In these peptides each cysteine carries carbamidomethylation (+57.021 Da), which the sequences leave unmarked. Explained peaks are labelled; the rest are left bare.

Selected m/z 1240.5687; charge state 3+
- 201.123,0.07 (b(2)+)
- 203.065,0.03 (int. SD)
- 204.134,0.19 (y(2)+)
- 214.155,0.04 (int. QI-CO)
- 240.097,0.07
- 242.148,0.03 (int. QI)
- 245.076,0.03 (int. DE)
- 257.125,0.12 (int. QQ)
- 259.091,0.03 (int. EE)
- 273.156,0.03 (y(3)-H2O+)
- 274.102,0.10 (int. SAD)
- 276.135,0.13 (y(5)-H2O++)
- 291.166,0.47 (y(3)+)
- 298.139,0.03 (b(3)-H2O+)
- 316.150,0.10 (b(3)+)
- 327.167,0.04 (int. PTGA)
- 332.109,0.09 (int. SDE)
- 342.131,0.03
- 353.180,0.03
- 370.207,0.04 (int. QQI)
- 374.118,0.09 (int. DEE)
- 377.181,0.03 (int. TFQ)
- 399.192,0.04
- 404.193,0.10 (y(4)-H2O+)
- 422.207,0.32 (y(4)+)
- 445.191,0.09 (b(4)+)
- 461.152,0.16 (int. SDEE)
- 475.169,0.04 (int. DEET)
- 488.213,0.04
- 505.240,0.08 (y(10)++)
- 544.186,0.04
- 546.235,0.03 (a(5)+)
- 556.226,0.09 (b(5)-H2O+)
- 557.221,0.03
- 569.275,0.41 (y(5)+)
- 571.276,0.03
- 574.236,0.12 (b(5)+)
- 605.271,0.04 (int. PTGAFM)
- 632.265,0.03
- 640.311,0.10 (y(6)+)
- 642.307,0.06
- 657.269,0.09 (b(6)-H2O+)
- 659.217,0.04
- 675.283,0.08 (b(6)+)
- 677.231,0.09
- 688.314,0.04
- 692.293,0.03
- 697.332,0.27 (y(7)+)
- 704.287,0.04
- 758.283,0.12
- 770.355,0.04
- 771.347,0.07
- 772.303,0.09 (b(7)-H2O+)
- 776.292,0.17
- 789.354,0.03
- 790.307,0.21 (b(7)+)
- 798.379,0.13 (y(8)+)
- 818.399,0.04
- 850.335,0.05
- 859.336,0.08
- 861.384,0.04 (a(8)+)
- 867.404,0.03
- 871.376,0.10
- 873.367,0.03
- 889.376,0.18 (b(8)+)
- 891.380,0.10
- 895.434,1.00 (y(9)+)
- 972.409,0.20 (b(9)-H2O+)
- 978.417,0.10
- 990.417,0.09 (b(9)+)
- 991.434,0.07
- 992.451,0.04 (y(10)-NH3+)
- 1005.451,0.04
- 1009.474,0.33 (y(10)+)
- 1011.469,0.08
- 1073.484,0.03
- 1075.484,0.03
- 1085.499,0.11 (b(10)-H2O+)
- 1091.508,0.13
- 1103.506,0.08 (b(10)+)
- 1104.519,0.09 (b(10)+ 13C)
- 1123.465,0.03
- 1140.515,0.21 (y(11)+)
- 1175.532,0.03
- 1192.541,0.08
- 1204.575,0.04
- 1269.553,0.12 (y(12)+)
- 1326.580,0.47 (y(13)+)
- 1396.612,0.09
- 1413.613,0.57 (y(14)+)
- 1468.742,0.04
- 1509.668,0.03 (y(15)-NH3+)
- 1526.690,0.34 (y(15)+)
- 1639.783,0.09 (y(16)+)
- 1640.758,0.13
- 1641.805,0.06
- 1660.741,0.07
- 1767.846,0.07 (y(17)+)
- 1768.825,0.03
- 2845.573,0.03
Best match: ISDEETDVTLSADAETFQQILSGEMNPTGAFMSGK (0.99)
PTMs: none; Molecular formula: C157H247N39O61S2; Calculated monoisotopic mass: 3718.6866 Da; Precursor error: -0.6 ppm; Share of listed intensity explained: 76%; Bonds covered: 25 of 34; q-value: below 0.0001; Protein match: Sterol carrier family protein (SPO1415, Q5LTJ9); Observed mass: 3718.684 Da

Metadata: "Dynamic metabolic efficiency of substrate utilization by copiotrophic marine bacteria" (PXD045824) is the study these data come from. The study's record names Alteromonas macleodii and Ruegeria pomeroyi DSS-3. Recorded for this sample: strain: DSS-3; material: cells; medium: acetate. Enzyme used for proteolysis: trypsin. Note that the instrument was Orbitrap Fusion.